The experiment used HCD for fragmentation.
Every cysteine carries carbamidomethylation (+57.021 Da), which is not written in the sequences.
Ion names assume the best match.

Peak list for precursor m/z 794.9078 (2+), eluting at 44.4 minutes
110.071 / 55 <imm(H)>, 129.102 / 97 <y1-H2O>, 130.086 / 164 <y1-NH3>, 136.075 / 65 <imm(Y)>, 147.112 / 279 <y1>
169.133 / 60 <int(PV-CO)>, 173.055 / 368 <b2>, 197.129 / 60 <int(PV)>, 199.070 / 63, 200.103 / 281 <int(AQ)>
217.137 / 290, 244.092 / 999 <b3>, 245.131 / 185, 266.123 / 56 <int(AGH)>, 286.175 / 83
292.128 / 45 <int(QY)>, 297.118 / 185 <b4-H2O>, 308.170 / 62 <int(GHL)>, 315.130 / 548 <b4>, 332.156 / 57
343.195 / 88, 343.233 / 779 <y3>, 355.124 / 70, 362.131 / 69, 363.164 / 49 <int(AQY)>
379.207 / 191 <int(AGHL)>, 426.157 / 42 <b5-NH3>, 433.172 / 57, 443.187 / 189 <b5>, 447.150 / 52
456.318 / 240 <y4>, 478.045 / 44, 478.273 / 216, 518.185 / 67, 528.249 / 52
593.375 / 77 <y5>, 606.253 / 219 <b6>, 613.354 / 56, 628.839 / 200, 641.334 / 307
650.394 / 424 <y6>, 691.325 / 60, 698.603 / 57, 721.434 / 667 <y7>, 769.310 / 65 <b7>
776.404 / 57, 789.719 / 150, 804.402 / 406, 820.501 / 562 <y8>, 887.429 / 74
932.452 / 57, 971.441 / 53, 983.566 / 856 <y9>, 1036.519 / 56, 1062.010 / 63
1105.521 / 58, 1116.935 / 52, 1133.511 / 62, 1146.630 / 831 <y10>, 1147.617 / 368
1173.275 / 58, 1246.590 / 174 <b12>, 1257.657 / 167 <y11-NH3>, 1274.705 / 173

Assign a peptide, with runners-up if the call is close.
- DGAAQYYVAGHLPVK	very strong

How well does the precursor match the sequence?
Calculated m/z 794.9095 implies an error of -2.2 ppm.

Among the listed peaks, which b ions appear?
b2, b3, b4, b5, b6, b7 and b12.

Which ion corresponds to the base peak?
The peak at m/z 244.092 comes from b3, that is, the first 3 residues (DGA), charge 1+.